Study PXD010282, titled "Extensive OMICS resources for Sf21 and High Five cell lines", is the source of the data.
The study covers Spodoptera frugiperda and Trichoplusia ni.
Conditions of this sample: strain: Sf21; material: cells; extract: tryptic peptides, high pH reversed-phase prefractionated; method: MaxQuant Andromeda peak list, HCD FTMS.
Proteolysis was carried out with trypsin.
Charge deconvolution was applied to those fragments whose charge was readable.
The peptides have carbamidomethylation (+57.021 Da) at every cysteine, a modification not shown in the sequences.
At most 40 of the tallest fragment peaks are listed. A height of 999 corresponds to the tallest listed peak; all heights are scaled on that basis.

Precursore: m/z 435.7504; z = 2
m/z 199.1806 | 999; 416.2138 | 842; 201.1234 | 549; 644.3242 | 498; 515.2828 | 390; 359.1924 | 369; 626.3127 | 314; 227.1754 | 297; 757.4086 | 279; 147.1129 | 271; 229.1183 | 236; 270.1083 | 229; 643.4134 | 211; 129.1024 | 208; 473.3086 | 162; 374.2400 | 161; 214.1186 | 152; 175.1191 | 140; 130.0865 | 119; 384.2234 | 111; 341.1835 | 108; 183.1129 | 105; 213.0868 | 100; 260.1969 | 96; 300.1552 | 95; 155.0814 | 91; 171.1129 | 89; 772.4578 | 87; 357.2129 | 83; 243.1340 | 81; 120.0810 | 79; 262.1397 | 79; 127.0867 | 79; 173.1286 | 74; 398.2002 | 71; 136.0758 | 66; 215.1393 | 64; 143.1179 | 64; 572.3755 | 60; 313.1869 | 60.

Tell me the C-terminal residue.
Lysine [K].

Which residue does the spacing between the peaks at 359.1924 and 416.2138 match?
The gap comes to 57.0214. The residue that fits is glycine (G), residue mass 57.0215.

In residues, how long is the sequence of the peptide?
A total of 8 residues.

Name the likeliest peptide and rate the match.
#1 LLEVGPDK, 0.99

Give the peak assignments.
* 147.1129 = y1
* 262.1397 = y2
* 359.1924 = y3
* 416.2138 = y4
* 515.2828 = y5
* 644.3242 = y6
* 757.4086 = y7
* 227.1754 = b2
* 129.1024 = y1-H2O
* 130.0865 = y1-NH3
* 341.1835 = y3-H2O
* 398.2002 = y4-H2O
* 626.3127 = y6-H2O
* 199.1806 = a2
* 127.0867 = internal GP-CO
* 155.0814 = internal GP
* 201.1234 = internal EV-CO
* 213.0868 = internal PD
* 215.1393 = internal LE-CO
* 229.1183 = internal EV
* 243.1340 = internal LE
* 270.1083 = internal GPD

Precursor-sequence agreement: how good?
The m/z calculates to 435.7502, so the error is +0.5 ppm.

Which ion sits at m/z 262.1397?
mz=262.1397; ion=y2; description=the last 2 residues (DK), charge 1+

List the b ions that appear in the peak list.
b2.

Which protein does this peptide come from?
Polyisoprenoid diphosphate/phosphate phosphohydrolase PLPP6 isoform X1 (LOC118262791, A0A9R0CV93, Spodoptera frugiperda), residues 148 to 155.